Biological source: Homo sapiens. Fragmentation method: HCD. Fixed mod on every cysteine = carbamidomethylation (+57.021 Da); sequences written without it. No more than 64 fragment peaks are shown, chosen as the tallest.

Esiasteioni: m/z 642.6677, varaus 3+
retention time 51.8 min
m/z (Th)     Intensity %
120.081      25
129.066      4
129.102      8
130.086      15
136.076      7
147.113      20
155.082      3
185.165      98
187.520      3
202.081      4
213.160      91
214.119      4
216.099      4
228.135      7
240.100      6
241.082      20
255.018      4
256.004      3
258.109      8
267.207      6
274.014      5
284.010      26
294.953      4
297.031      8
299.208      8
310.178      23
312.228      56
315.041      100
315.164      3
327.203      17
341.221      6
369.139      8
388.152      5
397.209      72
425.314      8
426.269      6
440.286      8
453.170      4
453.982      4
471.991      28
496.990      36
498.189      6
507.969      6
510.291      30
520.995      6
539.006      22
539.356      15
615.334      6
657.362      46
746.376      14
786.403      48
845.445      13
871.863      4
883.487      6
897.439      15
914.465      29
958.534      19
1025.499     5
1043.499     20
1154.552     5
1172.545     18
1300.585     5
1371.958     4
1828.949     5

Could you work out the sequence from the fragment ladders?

The 3+ precursor at m/z 642.6677 corresponds to a neutral mass of 1924.981 Da.

The y-ion series, read from the C-terminus, with a start of 19.018 (water plus a proton):
y1 147.113: +128.095 = K
y2 310.178: +163.065 = Y
y3 397.209: +87.031 = S
y4 510.291: +113.082 = L/I
y5 657.362: +147.071 = F
y6 786.403: +129.041 = E
y7 914.465: +128.062 = Q
y8 1043.499: +129.034 = E
y9 1172.545: +129.046 = E
Between the last y ion and the whole peptide (MH+): 753.44 = a gap, left open

The b series is read from the N-terminus and starts from a proton (1.007):
b2 213.160: +212.153 = possibly L/I + V (order not shown)
b3 312.228: +99.068 = V
b4 425.314: +113.086 = L/I
b5 539.356: +114.042 = N
b 883.487: +344.131 = a gap, left open

Across the two ladders, b 539.356 to the complement of y 1172.545: 215.09 = possibly N + T, or Q + S (order not shown)

So far the sequence reads [212.153]VLN[215.09]EEQEFLSYK, with masses in place of the unread parts. L = Leu or Ile.

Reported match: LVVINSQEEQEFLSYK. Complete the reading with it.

212.153: LV, 212.152 by calculation
215.09: SQ, 215.091 by calculation
Total: 1924.978 Da calculated, 1924.981 Da from the precursor.

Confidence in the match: secure
Ion assignments: [(147.113, "y1"), (310.178, "y2"), (397.209, "y3"), (510.291, "y4"), (657.362, "y5"), (786.403, "y6"), (914.465, "y7"), (1043.499, "y8"), (1172.545, "y9"), (213.160, "b2"), (312.228, "b3"), (425.314, "b4"), (539.356, "b5"), (883.487, "b8"), (129.102, "y1-18"), (130.086, "y1-17"), (897.439, "y7-17"), (1025.499, "y8-18"), (1154.552, "y9-18"), (185.165, "a2"), (202.081, "int NS"), (216.099, "int SQ"), (228.135, "int IN"), (240.100, "int QE-18"), (258.109, "int QE"), (315.164, "int INS"), (327.203, "int VIN"), (426.269, "int VVIN"), (120.081, "F immonium"), (136.076, "Y immonium")]